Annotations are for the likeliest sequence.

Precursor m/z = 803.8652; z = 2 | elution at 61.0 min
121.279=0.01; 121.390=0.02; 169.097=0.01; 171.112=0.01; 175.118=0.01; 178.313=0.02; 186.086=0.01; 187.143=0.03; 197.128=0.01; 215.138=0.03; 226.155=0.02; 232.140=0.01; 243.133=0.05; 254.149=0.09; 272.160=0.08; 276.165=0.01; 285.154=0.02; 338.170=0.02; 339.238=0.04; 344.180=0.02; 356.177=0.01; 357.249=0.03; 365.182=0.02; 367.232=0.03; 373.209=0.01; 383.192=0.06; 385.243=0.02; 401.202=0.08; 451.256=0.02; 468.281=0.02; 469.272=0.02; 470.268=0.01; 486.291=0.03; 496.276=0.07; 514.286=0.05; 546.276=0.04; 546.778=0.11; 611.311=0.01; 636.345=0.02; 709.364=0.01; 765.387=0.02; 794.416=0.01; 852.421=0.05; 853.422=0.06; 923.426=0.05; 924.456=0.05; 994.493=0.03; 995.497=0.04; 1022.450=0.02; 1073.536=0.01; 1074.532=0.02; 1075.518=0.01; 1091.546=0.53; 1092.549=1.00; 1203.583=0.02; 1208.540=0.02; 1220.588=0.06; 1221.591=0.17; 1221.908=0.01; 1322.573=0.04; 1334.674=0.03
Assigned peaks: 175.12 y1 +R, 232.14 y2 +G, 1022.45 y9, 1208.54 y10 +W, 1322.57 y11 +N, 186.09 b2 +NA, 285.15 b3 +V
Top candidate: NAVNWVESSSWDGR (0.55)

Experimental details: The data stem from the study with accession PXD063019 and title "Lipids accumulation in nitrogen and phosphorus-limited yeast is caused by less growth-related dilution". Species in the dataset: Yarrowia lipolytica and Rhodotorula toruloides. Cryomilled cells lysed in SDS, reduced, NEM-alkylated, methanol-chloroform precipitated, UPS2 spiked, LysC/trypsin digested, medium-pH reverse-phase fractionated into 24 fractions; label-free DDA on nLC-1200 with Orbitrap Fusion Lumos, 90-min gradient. Digest: trypsin. The method of fragmentation was HCD.